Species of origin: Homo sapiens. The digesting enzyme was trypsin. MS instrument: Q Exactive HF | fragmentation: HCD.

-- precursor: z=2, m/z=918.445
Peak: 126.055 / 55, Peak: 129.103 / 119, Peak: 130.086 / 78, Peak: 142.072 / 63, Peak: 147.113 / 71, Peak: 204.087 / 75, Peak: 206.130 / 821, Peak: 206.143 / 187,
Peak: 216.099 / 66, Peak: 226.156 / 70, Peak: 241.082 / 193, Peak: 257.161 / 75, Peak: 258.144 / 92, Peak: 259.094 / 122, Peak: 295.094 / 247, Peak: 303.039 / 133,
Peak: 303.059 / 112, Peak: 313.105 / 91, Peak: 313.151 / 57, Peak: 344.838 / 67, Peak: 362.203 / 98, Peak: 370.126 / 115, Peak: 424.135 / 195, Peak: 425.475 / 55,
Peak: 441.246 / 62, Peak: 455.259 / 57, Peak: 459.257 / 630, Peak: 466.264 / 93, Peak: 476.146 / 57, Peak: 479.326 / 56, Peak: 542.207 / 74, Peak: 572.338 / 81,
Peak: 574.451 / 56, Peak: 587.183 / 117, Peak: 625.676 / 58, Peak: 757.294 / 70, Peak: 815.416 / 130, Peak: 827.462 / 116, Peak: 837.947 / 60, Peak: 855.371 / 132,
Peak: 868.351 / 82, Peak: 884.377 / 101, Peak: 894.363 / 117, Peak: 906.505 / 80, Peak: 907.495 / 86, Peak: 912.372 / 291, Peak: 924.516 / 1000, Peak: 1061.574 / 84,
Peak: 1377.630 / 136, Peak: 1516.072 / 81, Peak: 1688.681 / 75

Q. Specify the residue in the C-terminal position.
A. Lysine [K].

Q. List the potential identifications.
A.
#1 EEEATNTHPPASLPSQK (high, 99%)

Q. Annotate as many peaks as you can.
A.
y1-H2O+ 129.10
y1-NH3+ 130.09
y1+ 147.11
int TN 216.10
b2-H2O+ 241.08
y2-H2O+ 257.16
y2-NH3+ 258.14
b2+ 259.09
int PSQ 313.15
y3+ 362.20
b3-H2O+ 370.13
y4-H2O+ 441.25
y4+ 459.26
int PPASL 466.26
b5-H2O+ 542.21
y5+ 572.34
b7-H2O+ 757.29
y8+ 827.46
a8+ 884.38
b8-H2O+ 894.36
y9-H2O+ 906.51
y9-NH3+ 907.50
b8+ 912.37
y9+ 924.52
y10+ 1061.57
b13+ 1377.63

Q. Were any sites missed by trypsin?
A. No, none.

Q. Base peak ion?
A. m/z 924.516 = y9+; the last 9 residues (PPASLPSQK), charge 1+.

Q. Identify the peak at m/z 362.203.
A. The signal at m/z 362.203 is annotated y3+: the last 3 residues (SQK), charge 1+.

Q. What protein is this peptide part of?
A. Chromogranin-A (CHGA, P10645), residues 177 to 193.